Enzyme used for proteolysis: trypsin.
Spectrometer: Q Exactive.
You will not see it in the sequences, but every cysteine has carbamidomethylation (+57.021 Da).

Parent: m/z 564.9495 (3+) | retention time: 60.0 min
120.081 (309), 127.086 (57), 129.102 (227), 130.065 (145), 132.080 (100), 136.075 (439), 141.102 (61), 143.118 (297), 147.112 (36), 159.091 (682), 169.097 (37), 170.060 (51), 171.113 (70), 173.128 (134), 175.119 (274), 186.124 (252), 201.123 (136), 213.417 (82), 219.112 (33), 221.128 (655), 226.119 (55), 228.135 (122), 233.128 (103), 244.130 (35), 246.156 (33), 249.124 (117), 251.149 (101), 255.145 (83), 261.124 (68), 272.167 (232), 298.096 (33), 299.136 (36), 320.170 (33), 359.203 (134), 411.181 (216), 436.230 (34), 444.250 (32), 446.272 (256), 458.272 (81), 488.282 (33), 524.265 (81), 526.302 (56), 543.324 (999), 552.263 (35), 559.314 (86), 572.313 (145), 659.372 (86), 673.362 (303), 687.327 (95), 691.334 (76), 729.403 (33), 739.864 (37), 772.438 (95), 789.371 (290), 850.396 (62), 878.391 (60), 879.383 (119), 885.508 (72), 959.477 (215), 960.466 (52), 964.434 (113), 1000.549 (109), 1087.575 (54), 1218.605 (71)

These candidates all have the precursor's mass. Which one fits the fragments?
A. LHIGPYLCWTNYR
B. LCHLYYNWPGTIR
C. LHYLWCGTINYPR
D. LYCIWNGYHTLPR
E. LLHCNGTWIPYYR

The answer is B. Match counts for b and y ions: 2 for A, 10 for B, 3 for C, 3 for D and 2 for E.

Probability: 99%
Fragment ions:
m/z 175.119: y1
m/z 446.272: y4
m/z 543.324: y5
m/z 272.167: y5²⁺
m/z 729.403: y6
m/z 411.181: b3
m/z 524.265: b4
m/z 687.327: b5
m/z 850.396: b6
m/z 964.434: b7
m/z 186.124: y3-H2O²⁺
m/z 526.302: y5-NH3
m/z 251.149: internal HL
m/z 298.096: internal CH
m/z 136.075: immonium Y
m/z 159.091: immonium W
Apparently also in the isolation window: TFSLDKDLVTNVSPR (3+), giving b2 249.124, y3 359.203, y4 458.272, y5 572.313, y6 673.362